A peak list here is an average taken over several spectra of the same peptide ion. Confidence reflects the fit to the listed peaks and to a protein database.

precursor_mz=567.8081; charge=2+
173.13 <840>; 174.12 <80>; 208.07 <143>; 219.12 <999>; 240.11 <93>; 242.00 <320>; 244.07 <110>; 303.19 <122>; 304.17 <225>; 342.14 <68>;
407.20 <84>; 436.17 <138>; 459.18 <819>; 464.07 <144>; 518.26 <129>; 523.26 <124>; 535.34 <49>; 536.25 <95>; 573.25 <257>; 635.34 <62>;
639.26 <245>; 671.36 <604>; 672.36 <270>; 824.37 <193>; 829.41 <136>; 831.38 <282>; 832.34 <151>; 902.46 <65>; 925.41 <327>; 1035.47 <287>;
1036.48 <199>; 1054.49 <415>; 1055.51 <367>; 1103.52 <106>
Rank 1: VFGC(cam)VIGVQR
Confidence: 0.99
Formula: C50H83N15O13S; Bonds covered: 5 of 9
Fragment ions:
a2 219.12
y2 303.19
b3 304.17
a4 436.17
y4 459.18
b4 464.07
y9++ 518.26
a5 535.34
y6 671.36
y6 M+1 672.36
y7 831.38
y9 1035.47
y9 M+1 1036.48

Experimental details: Sample origin: Zea mays. The technique used to fragment the peptides was HCD. Fragments were measured at unit resolution, so match them within 0.5 m/z.